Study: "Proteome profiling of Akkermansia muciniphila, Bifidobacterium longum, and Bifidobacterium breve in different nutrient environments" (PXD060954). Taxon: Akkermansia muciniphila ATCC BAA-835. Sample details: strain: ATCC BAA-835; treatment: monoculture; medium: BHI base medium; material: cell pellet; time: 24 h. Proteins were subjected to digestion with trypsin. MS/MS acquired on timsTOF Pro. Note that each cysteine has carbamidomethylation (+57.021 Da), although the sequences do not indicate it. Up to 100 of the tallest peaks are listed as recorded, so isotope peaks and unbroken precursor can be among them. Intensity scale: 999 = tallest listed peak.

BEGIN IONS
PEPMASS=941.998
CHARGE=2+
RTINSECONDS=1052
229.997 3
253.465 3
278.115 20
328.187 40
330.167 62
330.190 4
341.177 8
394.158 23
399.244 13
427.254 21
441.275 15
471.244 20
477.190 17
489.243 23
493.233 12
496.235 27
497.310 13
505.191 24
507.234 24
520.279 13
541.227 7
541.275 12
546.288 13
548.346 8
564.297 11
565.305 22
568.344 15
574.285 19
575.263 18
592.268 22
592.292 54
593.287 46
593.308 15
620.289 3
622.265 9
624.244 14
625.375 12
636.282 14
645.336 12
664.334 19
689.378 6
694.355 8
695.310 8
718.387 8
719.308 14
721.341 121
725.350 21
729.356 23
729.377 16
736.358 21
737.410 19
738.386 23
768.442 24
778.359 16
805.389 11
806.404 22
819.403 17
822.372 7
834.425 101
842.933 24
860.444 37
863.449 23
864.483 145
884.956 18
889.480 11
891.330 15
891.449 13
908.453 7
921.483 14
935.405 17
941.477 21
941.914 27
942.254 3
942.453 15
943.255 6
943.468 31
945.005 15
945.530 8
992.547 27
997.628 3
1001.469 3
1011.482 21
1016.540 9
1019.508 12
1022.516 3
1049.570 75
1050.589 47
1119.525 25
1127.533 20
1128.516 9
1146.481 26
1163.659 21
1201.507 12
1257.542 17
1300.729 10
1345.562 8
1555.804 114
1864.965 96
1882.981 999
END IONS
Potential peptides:
1) VVETYEIGQPAAEHLVK (confidence 0.99)
Mods: none | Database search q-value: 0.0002 | Protein's organism: Akkermansia muciniphila | Neutral mass: 1881.981 Da | Peptide ends: one end was not made by the enzyme | Residues whose order the peaks leave open: T4-Y5, P10-A12, E13-L15, V16-K17
Peak identities: precursor = 1882.981; y8 = 864.483; b6 = 721.341; y14 = 1555.804; b7 = 834.425; y10 = 1049.570; int VET = 330.167; b5 = 592.292; b3 = 328.187; b16-NH3++ = 860.444; y9 = 992.547; y15++ = 842.933; int ETY = 394.158; a8 = 863.449; b5-H2O = 574.285; b15++ = 819.403; b8 = 891.449; b9 = 1019.508; int VETY = 493.233; y5 = 625.375